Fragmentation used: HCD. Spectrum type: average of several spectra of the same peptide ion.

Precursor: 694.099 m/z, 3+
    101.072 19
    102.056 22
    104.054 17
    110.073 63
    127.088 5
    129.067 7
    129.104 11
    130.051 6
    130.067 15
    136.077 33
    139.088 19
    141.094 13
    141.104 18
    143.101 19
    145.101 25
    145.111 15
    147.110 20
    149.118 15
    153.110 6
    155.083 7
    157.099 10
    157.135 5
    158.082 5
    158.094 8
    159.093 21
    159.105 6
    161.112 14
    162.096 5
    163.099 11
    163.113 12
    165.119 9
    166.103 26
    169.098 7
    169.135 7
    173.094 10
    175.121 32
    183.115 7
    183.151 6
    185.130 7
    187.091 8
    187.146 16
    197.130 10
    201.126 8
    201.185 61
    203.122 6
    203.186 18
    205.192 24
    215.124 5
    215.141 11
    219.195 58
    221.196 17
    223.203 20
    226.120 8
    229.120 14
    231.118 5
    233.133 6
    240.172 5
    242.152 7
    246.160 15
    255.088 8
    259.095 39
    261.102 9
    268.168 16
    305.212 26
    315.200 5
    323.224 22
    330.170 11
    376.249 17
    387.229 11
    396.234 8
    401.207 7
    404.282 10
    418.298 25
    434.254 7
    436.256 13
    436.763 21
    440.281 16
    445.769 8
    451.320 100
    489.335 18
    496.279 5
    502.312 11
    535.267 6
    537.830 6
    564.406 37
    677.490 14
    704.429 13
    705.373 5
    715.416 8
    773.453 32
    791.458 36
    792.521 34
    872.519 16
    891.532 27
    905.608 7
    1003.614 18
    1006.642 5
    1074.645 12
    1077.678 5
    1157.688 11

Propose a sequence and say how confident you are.
1. (itraq8)-LATGGSVIATIDLLK(itraq8) (prob. 0.99)

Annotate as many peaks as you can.
whole tag (305.21), internal TID (330.17), internal ATID (401.21), b1+ (418.30), y1+ (451.32), b2+ (489.34), y2+ (564.41), y3+ (677.49), b5+ (704.43), b6-H2O+ (773.45), b6+ (791.46), y4+ (792.52), b7-H2O+ (872.52), y5+ (905.61), b8+ (1003.61), y6+ (1006.64), b9+ (1074.65), y7+ (1077.68), b10-H2O+ (1157.69)

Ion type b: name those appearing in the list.
b1, b2, b5, b6, b8 and b9.

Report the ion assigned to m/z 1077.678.
That peak, m/z 1077.678, is y7+: the last 7 residues (ATIDLLK), charge 1+.